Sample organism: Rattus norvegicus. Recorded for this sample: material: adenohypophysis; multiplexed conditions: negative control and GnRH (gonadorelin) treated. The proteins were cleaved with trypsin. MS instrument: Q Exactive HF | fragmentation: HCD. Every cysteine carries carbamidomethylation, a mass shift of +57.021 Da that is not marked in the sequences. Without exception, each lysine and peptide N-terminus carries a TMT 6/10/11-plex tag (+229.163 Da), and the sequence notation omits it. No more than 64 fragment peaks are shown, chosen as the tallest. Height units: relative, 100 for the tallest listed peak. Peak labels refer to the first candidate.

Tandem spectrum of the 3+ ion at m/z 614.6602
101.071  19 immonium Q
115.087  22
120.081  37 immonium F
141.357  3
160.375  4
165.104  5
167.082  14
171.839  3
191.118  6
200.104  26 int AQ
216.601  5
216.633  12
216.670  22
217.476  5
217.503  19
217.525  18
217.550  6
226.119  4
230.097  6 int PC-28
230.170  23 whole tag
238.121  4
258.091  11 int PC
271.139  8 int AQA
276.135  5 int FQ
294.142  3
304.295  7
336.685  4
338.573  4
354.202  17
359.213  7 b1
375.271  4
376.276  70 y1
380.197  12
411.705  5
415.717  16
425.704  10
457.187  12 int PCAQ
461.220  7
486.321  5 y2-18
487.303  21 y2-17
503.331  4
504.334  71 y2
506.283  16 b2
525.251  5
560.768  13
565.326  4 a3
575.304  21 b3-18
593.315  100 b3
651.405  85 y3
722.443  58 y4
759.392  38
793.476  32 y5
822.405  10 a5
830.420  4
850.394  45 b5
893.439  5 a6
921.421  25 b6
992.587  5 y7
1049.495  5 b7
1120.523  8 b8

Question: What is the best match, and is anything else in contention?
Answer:
* EFSPCAQAAFQK (99%)